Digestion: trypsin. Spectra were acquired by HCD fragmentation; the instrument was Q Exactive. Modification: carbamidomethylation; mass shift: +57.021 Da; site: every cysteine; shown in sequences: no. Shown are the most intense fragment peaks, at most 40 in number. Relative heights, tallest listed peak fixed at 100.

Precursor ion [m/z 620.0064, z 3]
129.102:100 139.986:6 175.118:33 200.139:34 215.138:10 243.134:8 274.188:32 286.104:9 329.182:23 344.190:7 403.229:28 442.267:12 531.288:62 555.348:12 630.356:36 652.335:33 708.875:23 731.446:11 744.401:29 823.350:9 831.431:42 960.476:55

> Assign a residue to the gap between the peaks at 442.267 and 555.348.
Spacing 113.081 -> leucine or isoleucine (L/I), residue mass 113.084.

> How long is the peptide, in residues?
15 residues in total.

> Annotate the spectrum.
m/z 175.118: y1 +R
m/z 274.188: y2 +V
m/z 403.229: y3 +E
m/z 531.288: y4 +Q
m/z 630.356: y5 +V
m/z 744.401: y6 +N
m/z 831.431: y7 +S
m/z 960.476: y8 +E
m/z 652.335: y10^2 +TK[+114.0429]
m/z 708.875: y11^2 +L
m/z 200.139: b2 +AK
m/z 329.182: b3 +E
m/z 442.267: b4 +I
m/z 555.348: b5 +L
m/z 215.138: internal LT
m/z 243.134: internal EI
m/z 344.190: internal TK[+114.0429]

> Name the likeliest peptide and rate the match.
AKEILTK[+114.0429]ESNVQEVR
Reliability: 0.99

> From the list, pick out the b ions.
b2, b3, b4 and b5.

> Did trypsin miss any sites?
Cleavage did not occur after K2; the total is 1.

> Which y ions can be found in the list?
y1, y2, y3, y4, y5, y6, y7, y8, y10 and y11.